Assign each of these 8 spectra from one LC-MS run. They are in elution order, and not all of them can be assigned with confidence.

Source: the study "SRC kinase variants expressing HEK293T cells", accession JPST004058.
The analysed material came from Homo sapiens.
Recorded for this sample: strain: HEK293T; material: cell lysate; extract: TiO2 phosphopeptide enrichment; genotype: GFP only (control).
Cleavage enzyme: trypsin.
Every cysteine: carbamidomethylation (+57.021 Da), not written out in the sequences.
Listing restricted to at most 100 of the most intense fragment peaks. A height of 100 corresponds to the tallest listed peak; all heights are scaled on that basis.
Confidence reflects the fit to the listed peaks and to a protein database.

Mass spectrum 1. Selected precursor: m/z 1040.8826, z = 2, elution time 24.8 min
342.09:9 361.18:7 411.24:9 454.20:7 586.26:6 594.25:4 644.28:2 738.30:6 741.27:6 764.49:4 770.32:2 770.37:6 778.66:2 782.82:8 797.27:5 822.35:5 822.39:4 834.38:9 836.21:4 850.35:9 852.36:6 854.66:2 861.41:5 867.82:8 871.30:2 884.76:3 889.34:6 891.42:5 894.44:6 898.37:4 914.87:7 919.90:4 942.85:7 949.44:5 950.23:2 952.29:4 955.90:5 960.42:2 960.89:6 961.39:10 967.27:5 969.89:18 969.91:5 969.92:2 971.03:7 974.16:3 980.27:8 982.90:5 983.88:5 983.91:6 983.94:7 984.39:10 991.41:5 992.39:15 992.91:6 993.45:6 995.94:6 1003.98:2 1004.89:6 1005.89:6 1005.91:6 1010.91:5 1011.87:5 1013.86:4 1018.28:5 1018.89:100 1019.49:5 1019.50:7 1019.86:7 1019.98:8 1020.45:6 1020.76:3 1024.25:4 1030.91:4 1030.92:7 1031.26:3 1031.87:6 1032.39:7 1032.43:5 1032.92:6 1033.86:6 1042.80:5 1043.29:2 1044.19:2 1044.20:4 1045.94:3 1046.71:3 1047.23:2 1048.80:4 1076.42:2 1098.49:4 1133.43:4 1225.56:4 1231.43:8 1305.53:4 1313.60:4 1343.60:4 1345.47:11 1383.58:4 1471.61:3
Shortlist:
1. M[+15.9949]SMQELNPETS[+79.9663]TDCDAR	40%
2. M[+15.9949]SMQELNPETST[+79.9663]DCDAR	20%
3. MSM[+15.9949]QELNPET[+79.9663]STDCDAR	15%
4. M[+15.9949]SMQELNPET[+79.9663]STDCDAR	15%
From protein: RecQ-like DNA helicase BLM (BLM, P54132); Position in protein: 348-364
Peak assignments (first sequence): y3+ +DAR (361.18), y10+ (1231.43), y11+ +N (1345.47), b7+ (850.35), b9+ +PE (1076.42), y10-H3PO4+ (1133.43), a7+ (822.35), precursor-H2O++ (1031.87), precursor-NH3++ (1032.39)

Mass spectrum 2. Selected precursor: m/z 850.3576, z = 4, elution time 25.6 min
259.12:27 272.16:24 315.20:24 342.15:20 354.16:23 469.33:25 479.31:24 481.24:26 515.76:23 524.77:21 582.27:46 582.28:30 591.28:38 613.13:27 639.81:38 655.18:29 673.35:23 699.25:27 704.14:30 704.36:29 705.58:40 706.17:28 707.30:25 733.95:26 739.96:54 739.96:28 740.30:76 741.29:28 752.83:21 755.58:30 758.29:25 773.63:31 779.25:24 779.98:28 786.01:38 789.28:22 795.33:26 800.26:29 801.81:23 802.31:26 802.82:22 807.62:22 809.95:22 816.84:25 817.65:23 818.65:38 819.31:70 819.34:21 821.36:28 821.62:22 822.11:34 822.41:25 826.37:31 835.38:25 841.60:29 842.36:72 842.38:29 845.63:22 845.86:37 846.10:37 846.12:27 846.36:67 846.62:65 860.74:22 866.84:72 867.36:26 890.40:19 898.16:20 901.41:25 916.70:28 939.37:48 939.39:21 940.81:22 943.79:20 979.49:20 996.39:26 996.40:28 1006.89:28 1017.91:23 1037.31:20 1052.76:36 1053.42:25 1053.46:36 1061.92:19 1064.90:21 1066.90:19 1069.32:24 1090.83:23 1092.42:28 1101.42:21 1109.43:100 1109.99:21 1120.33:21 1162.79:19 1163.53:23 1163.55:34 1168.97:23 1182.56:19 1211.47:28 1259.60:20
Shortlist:
1. ELEQHIQTSDPENFQSEERSDS[+79.9663]DVNNDR	50%
2. ELEQHIQTSDPENFQSEERS[+79.9663]DSDVNNDR	30%
3. ELEQHIQTSDPENFQS[+79.9663]EERSDSDVNNDR	15%
From protein: Ubiquitin carboxyl-terminal hydrolase 47 (USP47, Q96K76); Position in protein: 925-952
Peak assignments (first sequence): y12++ (758.29), y13++ +S (801.81), y15++ +FQ (939.37), y16++ +N (996.39), y18++ +PE (1109.43), y18+++ (739.96), y26+++ (1052.76), b8+ (979.49), b10++ +SD (591.28), b11++ +P (639.81), y14-H3PO4++ (816.84), b3-H2O+ (354.16), b8-H2O++ (481.24), b10-H2O+ (1163.53), b10-H2O++ (582.27), b13-NH3++ (752.83), b14-NH3++ (826.37), b15-NH3++ (890.40), precursor-H2O++++ (845.86), precursor-NH3++++ (846.10), y13++ isotope (802.31), precursor-H2O++++ isotope (846.12), precursor-NH3++++ isotope (846.36)

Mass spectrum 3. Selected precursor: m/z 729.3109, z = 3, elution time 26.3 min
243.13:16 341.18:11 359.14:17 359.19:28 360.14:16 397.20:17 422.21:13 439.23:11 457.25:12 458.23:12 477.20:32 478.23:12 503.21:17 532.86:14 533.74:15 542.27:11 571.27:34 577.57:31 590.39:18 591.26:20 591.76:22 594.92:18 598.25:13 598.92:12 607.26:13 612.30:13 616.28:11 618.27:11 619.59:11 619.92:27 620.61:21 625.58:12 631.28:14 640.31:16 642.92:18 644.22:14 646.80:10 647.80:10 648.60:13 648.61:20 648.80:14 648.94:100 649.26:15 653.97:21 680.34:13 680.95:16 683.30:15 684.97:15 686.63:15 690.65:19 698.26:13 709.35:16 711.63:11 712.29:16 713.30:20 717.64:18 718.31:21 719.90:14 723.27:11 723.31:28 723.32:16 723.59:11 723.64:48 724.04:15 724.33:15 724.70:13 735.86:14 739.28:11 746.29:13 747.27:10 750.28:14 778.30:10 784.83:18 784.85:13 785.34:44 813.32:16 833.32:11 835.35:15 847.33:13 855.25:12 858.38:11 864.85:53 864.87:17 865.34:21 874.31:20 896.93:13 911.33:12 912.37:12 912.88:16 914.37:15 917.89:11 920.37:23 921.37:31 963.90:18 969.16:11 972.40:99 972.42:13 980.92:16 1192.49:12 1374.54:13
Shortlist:
1. ELSQCNCIDLSKS[+79.9663]PDPDK	70%
2. ELSQCNCIDLS[+79.9663]KSPDPDK	25%
From protein: Terminal uridylyltransferase 4 (TUT4, Q5TAX3); Position in protein: 829-846
Peak assignments (first sequence): y3+ +PDK (359.19), y5+ +PD (571.27), y8++ +SKS[+79.9663] (477.20), y9++ +L (533.74), y10++ +D (591.26), y11++ +I (647.80), y13++ +NC (784.83), y14++ +C (864.85), y15+++ +Q (619.59), y16++ +S (972.40), y16+++ (648.60), b2+ +EL (243.13), b4+ +SQ (458.23), b15++ (914.37), y3-H2O+ (341.18), y10-H3PO4++ (542.27), y13-H3PO4++ (735.86), y15-NH3++ (920.37), y16-NH3++ (963.90), b7-H2O+ (874.31), precursor-H2O+++ (723.31), precursor-NH3+++ (723.64), y10++ isotope (591.76)

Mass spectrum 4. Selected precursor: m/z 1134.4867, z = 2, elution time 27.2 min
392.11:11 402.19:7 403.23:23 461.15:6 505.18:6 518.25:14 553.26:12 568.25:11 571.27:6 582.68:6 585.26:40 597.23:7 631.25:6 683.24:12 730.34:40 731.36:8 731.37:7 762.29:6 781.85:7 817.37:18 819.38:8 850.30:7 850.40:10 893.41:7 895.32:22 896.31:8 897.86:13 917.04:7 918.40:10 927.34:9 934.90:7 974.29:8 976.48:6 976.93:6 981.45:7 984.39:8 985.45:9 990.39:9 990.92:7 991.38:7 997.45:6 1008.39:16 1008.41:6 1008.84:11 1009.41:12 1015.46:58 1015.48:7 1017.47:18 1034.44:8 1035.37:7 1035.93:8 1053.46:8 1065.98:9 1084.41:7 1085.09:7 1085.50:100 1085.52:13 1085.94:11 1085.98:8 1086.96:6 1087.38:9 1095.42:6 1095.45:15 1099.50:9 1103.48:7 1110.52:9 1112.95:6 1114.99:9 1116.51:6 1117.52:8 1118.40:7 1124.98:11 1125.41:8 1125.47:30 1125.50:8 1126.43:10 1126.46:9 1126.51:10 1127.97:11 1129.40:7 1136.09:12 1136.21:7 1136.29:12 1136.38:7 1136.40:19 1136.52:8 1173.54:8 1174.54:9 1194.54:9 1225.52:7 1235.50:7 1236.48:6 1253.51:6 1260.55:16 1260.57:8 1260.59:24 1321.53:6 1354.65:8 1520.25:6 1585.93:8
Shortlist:
1. SLSNS[+79.9663]NPDISGTPTSPDDEVR	80%
2. S[+79.9663]LSNSNPDISGTPTSPDDEVR	10%
3. SLS[+79.9663]NSNPDISGTPTSPDDEVR	10%
From protein: Dedicator of cytokinesis protein 7 (DOCK7, Q96N67); Position in protein: 896-916
Peak assignments (first sequence): y3+ +EVR (403.23), y4+ +D (518.25), y6+ +PD (730.34), y7+ +S (817.37), y8+ +T (918.40), y9+ +P (1015.46), y10+ +T (1116.51), y11+ +G (1173.54), y12+ +S (1260.57), y16++ (850.40), y18++ +NS[+79.9663] (990.92), y19++ +S (1034.44), b4+ (402.19), b6+ +S[+79.9663]N (683.24), b8+ +PD (895.32), b9+ +I (1008.41), b10+ +S (1095.45), b12+ +GT (1253.51), y10-NH3+ (1099.50), y19-H3PO4++ (985.45), b6-H3PO4+ (585.26), b7-H2O+ (762.29), b9-H2O+ (990.39), b9-NH3+ (991.38), b10-H3PO4+ (997.45), b12-H2O+ (1235.50), b12-NH3+ (1236.48), a12+ (1225.52), precursor-H3PO4++ (1085.50), precursor-H2O++ (1125.47), internal-PDISGT (571.27), y10+ isotope (1117.52), y11+ isotope (1174.54)

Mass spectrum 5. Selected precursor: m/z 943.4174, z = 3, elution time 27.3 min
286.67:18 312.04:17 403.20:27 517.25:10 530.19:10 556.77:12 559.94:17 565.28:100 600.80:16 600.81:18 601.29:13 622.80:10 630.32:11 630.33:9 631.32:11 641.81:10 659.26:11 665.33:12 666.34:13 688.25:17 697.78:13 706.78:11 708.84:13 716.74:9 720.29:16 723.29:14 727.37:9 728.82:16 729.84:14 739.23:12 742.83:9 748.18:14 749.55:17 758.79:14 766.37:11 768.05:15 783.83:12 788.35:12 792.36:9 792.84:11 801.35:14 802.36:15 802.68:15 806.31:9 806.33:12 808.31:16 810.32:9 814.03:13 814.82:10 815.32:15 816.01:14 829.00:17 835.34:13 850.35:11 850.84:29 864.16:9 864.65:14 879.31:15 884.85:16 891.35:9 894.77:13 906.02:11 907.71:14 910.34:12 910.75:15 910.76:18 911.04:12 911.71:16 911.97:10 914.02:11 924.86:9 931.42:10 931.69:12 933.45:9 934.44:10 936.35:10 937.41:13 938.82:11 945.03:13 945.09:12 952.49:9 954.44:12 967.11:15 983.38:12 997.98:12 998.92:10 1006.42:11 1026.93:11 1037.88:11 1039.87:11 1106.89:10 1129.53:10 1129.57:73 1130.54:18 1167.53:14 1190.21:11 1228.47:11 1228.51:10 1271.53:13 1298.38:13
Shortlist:
1. KQSATNLES[+79.9663]EEDSEAPVDSTLNNNR	60%
2. KQSATNLESEEDS[+79.9663]EAPVDSTLNNNR	15%
3. KQS[+79.9663]ATNLESEEDSEAPVDSTLNNNR	10%
4. KQSAT[+79.9663]NLESEEDSEAPVDSTLNNNR	5%
From protein: Glutamine and serine-rich protein 1 (QSER1, Q2KHR3); Position in protein: 979-1003
Peak assignments (first sequence): y3+ +NNR (403.20), y4+ +N (517.25), y5+ +L (630.33), y8+ +DST (933.45), y10+ +PV (1129.57), y10++ (565.28), y11++ +A (600.80), y12++ +E (665.33), y13++ +S (708.84), y14++ +D (766.37), b6+ (630.32), b12++ (706.78), b14++ +SE (814.82), b15++ +A (850.35), y10-NH3++ (556.77), b12-H2O++ (697.78), b14-NH3++ (806.31), b15-H3PO4++ (801.35), precursor-H3PO4+++ (910.75), precursor-H2O+++ (937.41), b14++ isotope (815.32)

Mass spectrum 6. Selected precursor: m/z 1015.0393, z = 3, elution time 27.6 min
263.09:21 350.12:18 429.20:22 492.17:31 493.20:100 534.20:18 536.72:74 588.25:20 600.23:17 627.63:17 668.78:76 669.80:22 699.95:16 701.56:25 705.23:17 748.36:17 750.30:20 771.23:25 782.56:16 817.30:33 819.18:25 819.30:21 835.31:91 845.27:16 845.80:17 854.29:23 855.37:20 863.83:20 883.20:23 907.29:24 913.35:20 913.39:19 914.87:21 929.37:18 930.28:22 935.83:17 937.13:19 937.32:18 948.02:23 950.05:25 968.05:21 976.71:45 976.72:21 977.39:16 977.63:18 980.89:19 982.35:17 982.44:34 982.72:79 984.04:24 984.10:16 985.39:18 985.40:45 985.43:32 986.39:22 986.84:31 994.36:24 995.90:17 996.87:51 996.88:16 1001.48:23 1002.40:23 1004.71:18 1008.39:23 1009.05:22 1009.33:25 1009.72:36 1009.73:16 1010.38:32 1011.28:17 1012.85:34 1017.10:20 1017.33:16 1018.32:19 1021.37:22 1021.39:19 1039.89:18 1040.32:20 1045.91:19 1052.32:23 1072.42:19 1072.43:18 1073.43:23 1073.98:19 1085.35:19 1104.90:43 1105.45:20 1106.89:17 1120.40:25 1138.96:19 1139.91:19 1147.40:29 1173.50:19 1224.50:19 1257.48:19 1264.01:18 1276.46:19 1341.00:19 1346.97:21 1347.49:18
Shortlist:
1. SGSMEEDVDTSPGGDY[+79.9663]YTSPSS[+79.9663]PTSSSR	20%
2. SGSMEEDVDTS[+79.9663]PGGDYYTSPSS[+79.9663]PTSSSR	10%
3. SGSMEEDVDTSPGGDY[+79.9663]YTSPS[+79.9663]SPTSSSR	5%
4. SGSMEEDVDTSPGGDYY[+79.9663]TSPSS[+79.9663]PTSSSR	5%
Peak assignments (first sequence): y9+ (985.40), y9++ (493.20), y10+ +S (1072.43), y10++ (536.72), y11+ +T (1173.50), y12++ +Y (668.78), y18++ (996.87), y20++ +DT (1104.90), y23++ +EDV (1276.46), y24++ +E (1341.00), b5+ (492.17), b8+ +EDV (835.31), y21-H3PO4++ (1105.45), b8-H2O+ (817.30), b11-H2O+ (1120.40), precursor-H2O+++ (1009.05), y10+ isotope (1073.43)

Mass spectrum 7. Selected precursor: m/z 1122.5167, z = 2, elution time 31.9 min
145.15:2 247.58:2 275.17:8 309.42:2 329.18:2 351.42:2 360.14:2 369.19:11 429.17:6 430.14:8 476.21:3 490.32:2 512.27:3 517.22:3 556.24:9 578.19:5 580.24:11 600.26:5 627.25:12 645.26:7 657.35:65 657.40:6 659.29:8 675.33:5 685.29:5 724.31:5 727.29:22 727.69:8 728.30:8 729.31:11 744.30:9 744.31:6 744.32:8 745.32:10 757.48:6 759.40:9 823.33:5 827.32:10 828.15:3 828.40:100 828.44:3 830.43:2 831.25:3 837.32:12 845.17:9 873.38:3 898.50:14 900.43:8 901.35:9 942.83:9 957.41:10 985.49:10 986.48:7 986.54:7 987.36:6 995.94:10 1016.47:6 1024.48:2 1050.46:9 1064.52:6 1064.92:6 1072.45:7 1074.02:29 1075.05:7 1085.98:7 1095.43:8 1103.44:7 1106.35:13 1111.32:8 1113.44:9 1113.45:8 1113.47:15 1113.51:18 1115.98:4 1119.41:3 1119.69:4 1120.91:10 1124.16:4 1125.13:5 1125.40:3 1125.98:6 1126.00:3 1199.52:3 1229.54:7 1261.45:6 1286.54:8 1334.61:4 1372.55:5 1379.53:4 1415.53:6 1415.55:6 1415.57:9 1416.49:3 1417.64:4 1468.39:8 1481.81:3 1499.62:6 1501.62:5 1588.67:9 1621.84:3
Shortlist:
1. SQGGGDGVSPT[+79.9663]PPEGLAPGVEAGK	30%
2. SQGGGDGVS[+79.9663]PTPPEGLAPGVEAGK	15%
3. S[+79.9663]QGGGDGVSPTPPEGLAPGVEAGK	10%
Peak assignments (first sequence): y3+ +AGK (275.17), y7+ (657.35), y10+ +GLA (898.50), b9+ (745.32), b9-H2O+ (727.29), b16-NH3+ (1499.62), precursor-H2O++ (1113.51)

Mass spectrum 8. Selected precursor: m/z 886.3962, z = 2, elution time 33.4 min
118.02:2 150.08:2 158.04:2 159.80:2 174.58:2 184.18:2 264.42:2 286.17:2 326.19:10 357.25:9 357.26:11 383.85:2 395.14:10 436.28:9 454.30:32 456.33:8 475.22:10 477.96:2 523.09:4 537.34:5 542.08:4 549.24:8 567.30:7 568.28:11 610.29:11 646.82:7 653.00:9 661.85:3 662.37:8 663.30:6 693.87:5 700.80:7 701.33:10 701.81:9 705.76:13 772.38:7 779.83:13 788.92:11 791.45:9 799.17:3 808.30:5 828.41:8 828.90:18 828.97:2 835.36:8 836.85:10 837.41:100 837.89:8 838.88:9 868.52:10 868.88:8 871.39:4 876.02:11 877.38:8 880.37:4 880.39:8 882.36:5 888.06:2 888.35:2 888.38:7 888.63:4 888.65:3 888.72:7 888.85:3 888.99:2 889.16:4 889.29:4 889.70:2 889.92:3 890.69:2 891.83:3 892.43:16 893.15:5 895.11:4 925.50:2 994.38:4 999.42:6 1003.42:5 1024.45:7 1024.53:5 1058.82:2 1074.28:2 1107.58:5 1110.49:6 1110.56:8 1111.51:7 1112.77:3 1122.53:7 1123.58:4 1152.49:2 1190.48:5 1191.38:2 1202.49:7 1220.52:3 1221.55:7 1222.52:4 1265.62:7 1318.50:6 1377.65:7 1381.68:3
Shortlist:
1. RAS[+79.9663]PGLSMPSSS[+79.9663]PPIK	65%
2. RAS[+79.9663]PGLSMPSS[+79.9663]SPPIK	10%
3. RAS[+79.9663]PGLSMPS[+79.9663]SSPPIK	10%
From protein: Krueppel-like factor 3 (KLF3, P57682); Position in protein: 90-105
Peak assignments (first sequence): y3+ +PIK (357.25), y4+ +P (454.30), y8+ (892.43), y10+ +SM (1110.49), y13+ +PGL (1377.65), b3+ +RAS[+79.9663] (395.14), b8+ (880.37), b12+ (1318.50), y9-H3PO4+ (925.50), b12-H3PO4+ (1220.52), precursor-H3PO4++ (837.41), precursor-H2O++ (877.38)